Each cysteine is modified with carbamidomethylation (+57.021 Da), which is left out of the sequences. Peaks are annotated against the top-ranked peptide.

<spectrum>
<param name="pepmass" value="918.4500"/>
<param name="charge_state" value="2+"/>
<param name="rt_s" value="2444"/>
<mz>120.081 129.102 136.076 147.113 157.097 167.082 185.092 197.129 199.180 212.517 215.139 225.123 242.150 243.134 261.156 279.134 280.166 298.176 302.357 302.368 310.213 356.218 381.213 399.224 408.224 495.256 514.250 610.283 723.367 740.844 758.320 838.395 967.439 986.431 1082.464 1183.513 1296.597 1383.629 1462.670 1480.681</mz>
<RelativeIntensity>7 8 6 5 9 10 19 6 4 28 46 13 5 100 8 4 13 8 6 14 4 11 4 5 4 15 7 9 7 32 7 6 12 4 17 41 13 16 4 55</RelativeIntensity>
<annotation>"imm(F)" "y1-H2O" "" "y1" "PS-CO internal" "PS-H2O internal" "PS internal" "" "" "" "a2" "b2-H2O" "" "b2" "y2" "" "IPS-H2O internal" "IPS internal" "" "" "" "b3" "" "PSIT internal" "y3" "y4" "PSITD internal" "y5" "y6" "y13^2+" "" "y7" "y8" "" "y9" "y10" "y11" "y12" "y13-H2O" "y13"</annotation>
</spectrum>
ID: ELIPSITDEDIDSFNK
Probability correct: 0.99
Modifications: none
Chemical formula: C80H126N18O31
Calculated monoisotopic mass: 1834.8836 Da
Error: +1.0 ppm
Matched intensity: 84%
Backbone bonds with an ion: 14 of 15
Protein: Peptidoglycan D,D-transpeptidase MrdA (penA, A0A378K5M3)
Protein positions: 107-122
Taxon: Legionella pneumophila
Precursor neutral mass: 1834.885 Da

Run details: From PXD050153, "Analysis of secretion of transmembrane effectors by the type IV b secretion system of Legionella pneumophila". Origin (species): Legionella pneumophila. Sucrose gradient membrane fractionation into 12 fractions, optional 8 M urea extraction, SDS-PAGE, in-gel trypsin/chymotrypsin digestion; Easy-nLC 1200 reversed phase 57 or 87 min gradient, Q Exactive HF data-dependent HCD. For digestion, trypsin was used. How were the ions fragmented? By HCD.